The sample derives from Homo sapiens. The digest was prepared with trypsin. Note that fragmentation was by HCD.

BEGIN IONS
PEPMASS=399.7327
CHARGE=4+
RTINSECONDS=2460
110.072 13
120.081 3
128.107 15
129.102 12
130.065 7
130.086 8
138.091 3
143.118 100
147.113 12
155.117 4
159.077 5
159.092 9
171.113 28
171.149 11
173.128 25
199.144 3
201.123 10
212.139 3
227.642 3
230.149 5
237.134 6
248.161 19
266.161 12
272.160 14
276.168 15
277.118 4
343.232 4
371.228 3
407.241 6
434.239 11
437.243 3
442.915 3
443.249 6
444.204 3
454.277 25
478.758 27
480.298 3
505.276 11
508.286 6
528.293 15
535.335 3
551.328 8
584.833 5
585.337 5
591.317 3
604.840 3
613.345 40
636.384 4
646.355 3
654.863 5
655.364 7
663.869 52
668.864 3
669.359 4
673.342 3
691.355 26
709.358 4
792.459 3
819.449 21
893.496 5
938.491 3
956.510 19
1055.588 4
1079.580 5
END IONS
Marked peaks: [(147.113, "y1"), (248.161, "y2"), (434.239, "y3"), (505.276, "y4"), (691.355, "y5"), (819.449, "y6"), (956.510, "y7"), (478.758, "y7 2+"), (528.293, "y8 2+"), (584.833, "y9 2+"), (613.345, "y10 2+"), (663.869, "y11 2+"), (442.915, "y11 3+"), (171.113, "b2"), (371.228, "b4"), (129.102, "y1-H2O"), (130.086, "y1-NH3"), (230.149, "y2-H2O"), (673.342, "y5-H2O"), (938.491, "y7-H2O"), (654.863, "y11-H2O 2+"), (143.118, "a2"), (343.232, "a4"), (159.077, "int TG"), (171.149, "int VV-CO"), (173.128, "int VT-CO"), (199.144, "int VV"), (201.123, "int VT"), (237.134, "int VH"), (266.161, "int HK"), (272.160, "int TGL"), (407.241, "int GLVH"), (444.204, "int WAW"), (110.072, "Imm-H"), (159.092, "Imm-W"), (585.337, "y9 2+ M+1"), (655.364, "y11-H2O 2+ M+1")]
Candidate peptides:
* AVVTGLVHKWAWTK 99%
Modifications: none; Theoretical neutral mass: 1594.8984 Da; Precursor mass error: +2.1 ppm; Share of listed intensity explained: 78%; Bond coverage: 12 of 13; Taxon: Homo sapiens; Measured neutral mass: 1594.902 Da; Residues the ladder does not order: A1-V2